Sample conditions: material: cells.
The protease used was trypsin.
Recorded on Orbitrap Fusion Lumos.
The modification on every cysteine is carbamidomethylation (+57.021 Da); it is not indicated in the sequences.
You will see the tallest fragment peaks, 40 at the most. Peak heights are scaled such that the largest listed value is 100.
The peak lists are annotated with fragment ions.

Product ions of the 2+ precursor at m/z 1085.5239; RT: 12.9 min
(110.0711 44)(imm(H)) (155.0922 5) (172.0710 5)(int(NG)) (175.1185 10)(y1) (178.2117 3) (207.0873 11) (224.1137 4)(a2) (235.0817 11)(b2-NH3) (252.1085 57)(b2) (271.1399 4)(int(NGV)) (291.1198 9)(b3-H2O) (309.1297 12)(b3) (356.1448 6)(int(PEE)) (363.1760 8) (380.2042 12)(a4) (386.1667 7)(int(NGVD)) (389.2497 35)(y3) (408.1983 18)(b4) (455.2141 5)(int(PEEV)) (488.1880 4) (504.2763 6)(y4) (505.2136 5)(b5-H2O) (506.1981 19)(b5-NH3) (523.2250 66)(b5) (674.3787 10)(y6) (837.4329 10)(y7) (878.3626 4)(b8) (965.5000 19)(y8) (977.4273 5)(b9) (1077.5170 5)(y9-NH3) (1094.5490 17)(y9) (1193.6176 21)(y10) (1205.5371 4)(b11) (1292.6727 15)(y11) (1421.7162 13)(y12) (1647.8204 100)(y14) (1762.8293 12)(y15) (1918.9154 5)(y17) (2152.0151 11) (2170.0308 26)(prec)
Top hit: HNGVDPEEVVEQYGIDTIR
Match confidence: very high, 99%
Next best: none in contention
Error: -0.3 ppm
Explained intensity: 93%
Measured neutral mass: 2169.033 Da
Residues the ladder does not order: H1-N2, P6-E7, G14-I15, T17-I18